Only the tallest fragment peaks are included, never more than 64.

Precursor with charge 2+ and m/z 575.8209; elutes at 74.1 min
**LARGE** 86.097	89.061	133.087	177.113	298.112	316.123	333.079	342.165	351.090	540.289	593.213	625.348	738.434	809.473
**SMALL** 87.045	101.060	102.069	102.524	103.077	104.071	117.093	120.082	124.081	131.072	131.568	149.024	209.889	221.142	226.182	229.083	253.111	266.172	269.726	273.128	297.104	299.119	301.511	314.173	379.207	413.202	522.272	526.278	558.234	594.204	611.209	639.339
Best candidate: [+27.9949]-EALAIVFFGR
Confidence in the match: fairly high, 90%
Modifications: formylation on the N-terminus | Elemental formula: C55H83N13O14 | Monoisotopic mass: 1149.6182 Da | Bonds covered: 6 of 9 | From protein: Amine oxidase [copper-containing] 3 (AOC3, Q16853) | Protein positions: 123-132 | Protein's organism: Homo sapiens | Measured neutral mass: 1149.627 Da
Identified fragments: 86.097 imm L/I | 342.165 b3 | 809.473 y7 | 738.434 y6 | 625.348 b6 | 526.278 b5 | 413.202 b4 | 314.173 a3 | 229.083 b2 | 120.082 imm F | 379.207 y3

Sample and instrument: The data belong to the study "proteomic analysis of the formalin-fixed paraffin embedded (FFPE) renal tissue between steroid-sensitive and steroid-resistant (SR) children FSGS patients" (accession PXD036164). The sample derives from Homo sapiens. Experimental condition: material: kidney biopsy, formalin-fixed paraffin-embedded; clinical group: focal segmental glomerulosclerosis (children). Proteins were cut into peptides with trypsin. The mass spectrometer used was Q Exactive HF, with HCD as the fragmentation method.